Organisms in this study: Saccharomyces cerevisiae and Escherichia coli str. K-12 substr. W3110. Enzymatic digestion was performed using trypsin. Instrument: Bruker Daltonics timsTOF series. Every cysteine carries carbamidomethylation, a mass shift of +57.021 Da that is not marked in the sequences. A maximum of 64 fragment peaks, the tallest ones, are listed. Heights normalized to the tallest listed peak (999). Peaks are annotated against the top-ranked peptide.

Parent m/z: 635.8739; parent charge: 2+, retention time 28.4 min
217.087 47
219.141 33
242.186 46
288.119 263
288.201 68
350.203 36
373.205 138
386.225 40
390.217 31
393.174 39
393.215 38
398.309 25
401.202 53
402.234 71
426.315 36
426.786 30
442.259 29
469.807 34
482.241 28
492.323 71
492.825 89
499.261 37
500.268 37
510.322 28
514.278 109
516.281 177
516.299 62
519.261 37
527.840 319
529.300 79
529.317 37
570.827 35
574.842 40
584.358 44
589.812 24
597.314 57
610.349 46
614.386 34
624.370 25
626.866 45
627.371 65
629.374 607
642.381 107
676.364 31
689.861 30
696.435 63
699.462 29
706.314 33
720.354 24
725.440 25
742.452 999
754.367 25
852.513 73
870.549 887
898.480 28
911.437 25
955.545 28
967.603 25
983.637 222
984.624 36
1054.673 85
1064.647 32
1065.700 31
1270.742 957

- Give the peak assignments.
  - y2+ +IR, 288.201
- y4+ +NN, 516.281
- y5+ +L, 629.374
- y6+ +I, 742.452
- y7+ +K, 870.549
- y8+ +L, 983.637
- y8++, 492.323
- y9+ +A, 1054.673
- y9++, 527.840
- b3+ +SEA, 288.119
- b4+ +L, 401.202
- b5+ +K, 529.300
- b6+ +I, 642.381
- y4-NH3+, 499.261
- y6-NH3+, 725.440
- b6-H2O+, 624.370
- a4+, 373.205
- a6+, 614.386
- prec-H2O++, 626.866
- prec-NH3++, 627.371
- prec+, 1270.742
- int(LK), 242.186

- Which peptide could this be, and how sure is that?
  SEALKILNNIR
How sure: 99%
Runners-up: none in contention

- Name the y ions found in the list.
  y2, y4, y5, y6, y7, y8 and y9.

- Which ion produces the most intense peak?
  The m/z 742.452 peak is y6+, meaning the last 6 residues (ILNNIR), charge 1+.

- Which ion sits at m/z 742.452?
  For m/z 742.452, the assignment is y6+: the last 6 residues (ILNNIR), charge 1+.

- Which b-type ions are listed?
  b3, b4, b5 and b6.